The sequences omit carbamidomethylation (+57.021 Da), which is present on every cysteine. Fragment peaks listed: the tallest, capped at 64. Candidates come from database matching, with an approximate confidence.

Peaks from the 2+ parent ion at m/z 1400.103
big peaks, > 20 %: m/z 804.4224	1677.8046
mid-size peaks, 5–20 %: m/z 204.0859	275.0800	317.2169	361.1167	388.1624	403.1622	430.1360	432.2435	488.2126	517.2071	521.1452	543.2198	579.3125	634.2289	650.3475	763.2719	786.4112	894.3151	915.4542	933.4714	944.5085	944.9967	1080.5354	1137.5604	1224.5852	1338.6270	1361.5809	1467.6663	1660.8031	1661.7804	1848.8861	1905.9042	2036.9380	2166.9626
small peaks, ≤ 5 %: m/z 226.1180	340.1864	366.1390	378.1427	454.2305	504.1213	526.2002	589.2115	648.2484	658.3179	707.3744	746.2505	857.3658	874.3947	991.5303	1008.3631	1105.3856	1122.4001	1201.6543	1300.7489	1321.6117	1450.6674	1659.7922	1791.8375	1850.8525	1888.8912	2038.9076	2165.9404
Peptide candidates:
1. N[Deamidated]MNCIEMGGNPLENSGFEPGAFDGLK	tentative
2. NMN[Deamidated]CIEMGGNPLENSGFEPGAFDGLK	tentative
Organism: Homo sapiens
What each peak is (first sequence):
- 226.1180: internal-PGA
- 275.0800: internal-NC
- 317.2169: y3
- 340.1864: internal-PLE
- 361.1167: b3
- 388.1624: internal-NCI
- 403.1622: internal-CIE
- 432.2435: y4
- 454.2305: internal-NPLE
- 488.2126: internal-PGAFD
- 504.1213: b4-NH3
- 517.2071: internal-NCIE
- 521.1452: b4
- 579.3125: y5
- 634.2289: b5
- 650.3475: y6
- 707.3744: y7
- 746.2505: b6-NH3
- 763.2719: b6
- 786.4112: y8-H2O
- 804.4224: y8
- 894.3151: b7
- 915.4542: y9-H2O
- 933.4714: y9
- 1008.3631: b9
- 1080.5354: y10
- 1105.3856: b10-NH3
- 1122.4001: b10
- 1137.5604: y11
- 1224.5852: y12
- 1321.6117: y13-NH3
- 1338.6270: y13
- 1450.6674: y14-NH3
- 1467.6663: y14
- 1659.7922: y16-H2O
- 1660.8031: y16-NH3
- 1677.8046: y16
- 1791.8375: y17
- 1848.8861: y18
- 1888.8912: y19-NH3
- 1905.9042: y19
- 2036.9380: y20
- 2165.9404: y21

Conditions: This sample is of Homo sapiens origin. Enzymatic digestion was performed using trypsin. The method of fragmentation was HCD.